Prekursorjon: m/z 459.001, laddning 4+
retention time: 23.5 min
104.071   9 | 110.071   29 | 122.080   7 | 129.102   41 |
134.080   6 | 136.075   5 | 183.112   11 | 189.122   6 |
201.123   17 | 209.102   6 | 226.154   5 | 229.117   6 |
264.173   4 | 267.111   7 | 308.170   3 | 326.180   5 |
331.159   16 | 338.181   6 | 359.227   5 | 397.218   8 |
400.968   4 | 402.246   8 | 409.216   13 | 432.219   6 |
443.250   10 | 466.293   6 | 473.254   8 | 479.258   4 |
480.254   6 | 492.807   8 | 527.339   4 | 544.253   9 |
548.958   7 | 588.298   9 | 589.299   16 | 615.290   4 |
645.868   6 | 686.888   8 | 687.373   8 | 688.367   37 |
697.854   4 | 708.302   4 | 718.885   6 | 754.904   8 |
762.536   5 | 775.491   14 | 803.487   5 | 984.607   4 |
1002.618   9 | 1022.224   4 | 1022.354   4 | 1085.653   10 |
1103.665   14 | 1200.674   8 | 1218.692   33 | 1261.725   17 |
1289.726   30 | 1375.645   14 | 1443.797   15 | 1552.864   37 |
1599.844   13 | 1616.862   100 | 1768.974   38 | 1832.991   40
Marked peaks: y2 (189.122), y3 (326.180), y4 (397.218), y5 (544.253), y6 (615.290), b5 (527.339), b5++ (264.173), b7 (803.487), b7++ (402.246), b8++ (466.293), b9 (1002.618), b10 (1103.665), b11 (1218.692), b12 (1289.726), b13++ (718.885), b15+++ (548.958), y3-H2O (308.170), y5-CH4SO (480.254), b9-H2O (984.607), b9-H2O++ (492.807), b10-H2O (1085.653), b11-H2O (1200.674), b14-CH4SO (1443.797), a7 (775.491), a12 (1261.725), imm(H) (110.071), imm(Y) (136.075)
Peptide: GKRGKYIKATDAM(ox)AHVA, 99%
Modified residues: oxidation on M13 | Monoisotopic mass: 1831.9727 Da | Explained intensity: 34% | Bonds covered: 10 of 16 | Precursor neutral mass: 1831.975 Da

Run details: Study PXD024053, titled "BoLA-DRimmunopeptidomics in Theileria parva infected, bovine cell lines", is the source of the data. Sampled organism(s): Bos taurus. The spectra come from peptides that were not subjected to protease digestion.